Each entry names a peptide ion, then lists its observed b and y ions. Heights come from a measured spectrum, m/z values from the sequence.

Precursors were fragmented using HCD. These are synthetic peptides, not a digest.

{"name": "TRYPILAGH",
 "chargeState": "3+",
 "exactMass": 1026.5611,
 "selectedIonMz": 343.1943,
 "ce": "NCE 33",
 "peakList": [[156.08, 962, "y_1"], [211.11, 18, "b_3++"], [213.10, 525, "y_2"], [258.16, 542, "b_2"], [284.14, 295, "y_3"], [397.22, 210, "y_4"], [421.22, 999, "b_3"], [518.27, 24, "b_4"], [631.36, 85, "b_5"]]}

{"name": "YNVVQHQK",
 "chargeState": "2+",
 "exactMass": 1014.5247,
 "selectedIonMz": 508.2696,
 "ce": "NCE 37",
 "peakList": [[147.11, 182, "y_1"], [275.17, 172, "y_2"], [278.11, 999, "b_2"], [377.18, 227, "b_3"], [412.23, 532, "y_3"], [540.29, 185, "y_4"], [639.36, 401, "y_5"], [738.43, 277, "y_6"], [852.47, 208, "y_7"]]}

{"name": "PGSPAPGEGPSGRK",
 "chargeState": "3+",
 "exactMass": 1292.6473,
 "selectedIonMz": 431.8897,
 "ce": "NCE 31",
 "peakList": [[147.11, 39, "y_1"], [155.08, 333, "b_2"], [224.14, 12, "y_4++"], [242.11, 342, "b_3"], [272.66, 292, "y_5++"], [301.17, 422, "y_6++"], [303.21, 5, "y_2"], [339.17, 51, "b_4"], [360.24, 66, "y_3"], [365.70, 56, "y_7++"], [394.21, 40, "y_8++"], [410.20, 624, "b_5"], [442.73, 999, "y_9++"], [447.27, 215, "y_4"], [478.25, 124, "y_10++"], [507.26, 15, "b_6"], [526.78, 298, "y_11++"], [544.32, 360, "y_5"], [564.28, 110, "b_7"], [570.29, 124, "y_12++"], [598.80, 161, "y_13++"], [601.34, 464, "y_6"], [693.32, 28, "b_8"], [730.38, 96, "y_7"], [750.34, 25, "b_9"], [787.41, 208, "y_8"], [884.46, 253, "y_9"], [955.50, 35, "y_10"], [1052.55, 6, "y_11"]]}

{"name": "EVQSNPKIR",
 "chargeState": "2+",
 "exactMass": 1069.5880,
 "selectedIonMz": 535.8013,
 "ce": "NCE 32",
 "peakList": [[175.12, 500, "y_1"], [229.12, 86, "b_2"], [288.20, 86, "y_2"], [421.75, 268, "y_7++"], [471.28, 281, "y_8++"], [513.35, 999, "y_4"], [627.39, 333, "y_5"], [714.43, 972, "y_6"], [842.48, 716, "y_7"]]}

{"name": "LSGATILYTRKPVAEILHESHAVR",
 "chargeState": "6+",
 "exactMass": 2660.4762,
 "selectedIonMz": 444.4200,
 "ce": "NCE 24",
 "peakList": [[175.12, 95, "y_1"], [201.12, 258, "b_2"], [241.65, 81, "y_4++"], [285.16, 148, "y_5++"], [345.22, 91, "y_3"], [418.21, 333, "y_7++"], [421.23, 78, "y_11+++"], [430.23, 236, "b_5"], [474.75, 153, "y_8++"], [482.28, 154, "y_4"], [486.60, 214, "y_13+++"], [531.30, 482, "y_9++"], [543.31, 174, "b_6"], [569.32, 194, "y_5"], [595.82, 160, "y_10++"], [615.01, 334, "y_16+++"], [631.34, 291, "y_11++"], [655.38, 68, "b_18+++"], [669.37, 674, "y_17+++"], [698.36, 135, "y_6"], [707.06, 999, "y_18+++"], [729.40, 127, "y_13++"], [744.76, 150, "y_19+++"], [835.42, 111, "y_7"]]}

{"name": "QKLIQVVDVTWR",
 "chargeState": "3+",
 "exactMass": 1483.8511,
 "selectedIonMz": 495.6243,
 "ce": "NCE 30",
 "peakList": [[175.12, 90, "y_1"], [231.63, 6, "y_3++"], [257.16, 8, "b_2"], [306.20, 48, "b_5++"], [355.73, 35, "b_6++"], [361.20, 61, "y_2"], [370.24, 30, "b_3"], [462.25, 246, "y_3"], [462.78, 6, "b_8++"], [483.33, 38, "b_4"], [561.31, 315, "y_4"], [611.39, 86, "b_5"], [676.34, 999, "y_5"], [710.46, 139, "b_6"], [775.41, 378, "y_6"], [874.48, 99, "y_7"], [924.55, 17, "b_8"], [1002.54, 17, "y_8"]]}

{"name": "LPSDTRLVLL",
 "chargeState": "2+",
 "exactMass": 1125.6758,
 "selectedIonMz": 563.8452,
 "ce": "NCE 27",
 "peakList": [[132.10, 39, "y_1"], [211.14, 86, "b_2"], [245.19, 142, "y_2"], [298.18, 13, "b_3"], [335.68, 11, "b_6++"], [344.25, 4, "y_3"], [392.22, 18, "b_7++"], [413.20, 19, "b_4"], [441.76, 305, "b_8++"], [457.34, 2, "y_4"], [458.78, 2, "y_8++"], [498.30, 245, "b_9++"], [507.30, 999, "y_9++"], [514.25, 2, "b_5"], [613.44, 8, "y_5"], [670.35, 17, "b_6"], [714.49, 63, "y_6"], [783.44, 21, "b_7"], [829.51, 46, "y_7"], [882.50, 180, "b_8"], [916.55, 278, "y_8"], [995.59, 52, "b_9"], [1013.60, 139, "y_9"]]}

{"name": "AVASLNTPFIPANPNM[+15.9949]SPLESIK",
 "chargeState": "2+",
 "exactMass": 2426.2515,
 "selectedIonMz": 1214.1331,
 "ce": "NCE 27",
 "peakList": [[147.11, 15, "y_1"], [171.11, 25, "b_2"], [242.15, 25, "b_3"], [260.20, 15, "y_2"], [329.18, 85, "b_4"], [347.23, 65, "y_3"], [442.27, 68, "b_5"], [476.27, 21, "y_4"], [556.31, 85, "b_6"], [589.36, 4, "y_5"], [623.31, 19, "y_11++"], [657.36, 345, "b_7"], [686.41, 115, "y_6"], [707.36, 54, "y_13++"], [754.41, 9, "b_8"], [763.90, 13, "y_14++"], [773.44, 78, "y_7"], [885.96, 75, "y_16++"], [901.48, 81, "b_9"], [920.48, 23, "y_8"], [936.48, 41, "y_17++"], [993.50, 11, "y_18++"], [1014.56, 214, "b_10"], [1034.52, 15, "y_9"], [1093.56, 7, "y_20++"], [1129.08, 4, "y_21++"], [1131.57, 257, "y_10"], [1182.65, 28, "b_12"], [1245.61, 75, "y_11"], [1296.69, 23, "b_13"], [1316.65, 24, "y_12"], [1413.70, 999, "y_13"], [1526.79, 63, "y_14"], [1654.83, 3, "b_16"], [1673.86, 17, "y_15"], [1741.86, 4, "b_17"], [1770.91, 270, "y_16"], [1871.96, 28, "y_17"], [1986.00, 19, "y_18"]]}

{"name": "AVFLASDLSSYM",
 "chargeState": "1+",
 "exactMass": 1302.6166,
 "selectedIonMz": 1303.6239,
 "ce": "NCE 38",
 "peakList": [[150.06, 12, "y_1"], [171.11, 393, "b_2"], [313.12, 39, "y_2"], [318.18, 999, "b_3"], [431.27, 205, "b_4"], [502.30, 65, "b_5"], [704.36, 17, "b_7"]]}

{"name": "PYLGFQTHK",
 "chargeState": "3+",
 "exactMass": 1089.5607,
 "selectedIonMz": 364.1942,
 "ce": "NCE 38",
 "peakList": [[142.59, 16, "y_2++"], [147.11, 219, "y_1"], [261.12, 999, "b_2"], [284.17, 675, "y_2"], [330.68, 27, "y_5++"], [374.21, 221, "b_3"], [385.22, 347, "y_3"], [431.23, 312, "b_4"], [497.26, 76, "y_8++"], [513.28, 77, "y_4"], [578.30, 17, "b_5"], [660.35, 30, "y_5"], [717.37, 191, "y_6"], [830.45, 30, "y_7"]]}